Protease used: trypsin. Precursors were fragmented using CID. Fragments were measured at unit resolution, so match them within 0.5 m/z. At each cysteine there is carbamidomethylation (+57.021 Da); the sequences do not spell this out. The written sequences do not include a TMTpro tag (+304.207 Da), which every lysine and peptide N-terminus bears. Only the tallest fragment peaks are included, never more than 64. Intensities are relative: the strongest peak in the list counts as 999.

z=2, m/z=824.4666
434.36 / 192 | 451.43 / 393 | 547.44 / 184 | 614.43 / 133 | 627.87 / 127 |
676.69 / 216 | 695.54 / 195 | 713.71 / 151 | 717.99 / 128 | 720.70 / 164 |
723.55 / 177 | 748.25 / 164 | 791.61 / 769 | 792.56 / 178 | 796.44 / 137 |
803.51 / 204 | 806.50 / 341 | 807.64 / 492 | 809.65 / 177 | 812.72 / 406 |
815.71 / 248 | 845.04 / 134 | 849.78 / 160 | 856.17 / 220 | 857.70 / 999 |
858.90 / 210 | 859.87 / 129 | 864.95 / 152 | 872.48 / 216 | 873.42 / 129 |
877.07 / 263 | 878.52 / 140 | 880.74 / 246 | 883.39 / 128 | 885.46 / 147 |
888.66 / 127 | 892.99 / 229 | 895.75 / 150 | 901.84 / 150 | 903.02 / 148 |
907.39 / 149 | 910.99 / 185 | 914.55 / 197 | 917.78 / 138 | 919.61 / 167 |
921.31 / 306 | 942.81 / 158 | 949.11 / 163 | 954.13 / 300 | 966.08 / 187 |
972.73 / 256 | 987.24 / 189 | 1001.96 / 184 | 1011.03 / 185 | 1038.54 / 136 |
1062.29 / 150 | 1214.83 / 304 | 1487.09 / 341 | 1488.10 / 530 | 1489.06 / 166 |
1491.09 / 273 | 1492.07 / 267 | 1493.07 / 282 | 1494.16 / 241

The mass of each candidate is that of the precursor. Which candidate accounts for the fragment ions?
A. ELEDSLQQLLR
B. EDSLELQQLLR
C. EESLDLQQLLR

Choice A, ELEDSLQQLLR.

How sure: high, 95%
Assignments: {"857.70": "y7", "791.61": "b4", "1214.83": "y10", "972.73": "y8", "815.71": "prec-H2O 2+", "858.90": "y7 iso1", "434.36": "b1", "547.44": "b2", "792.56": "b4 iso1", "878.52": "b5"}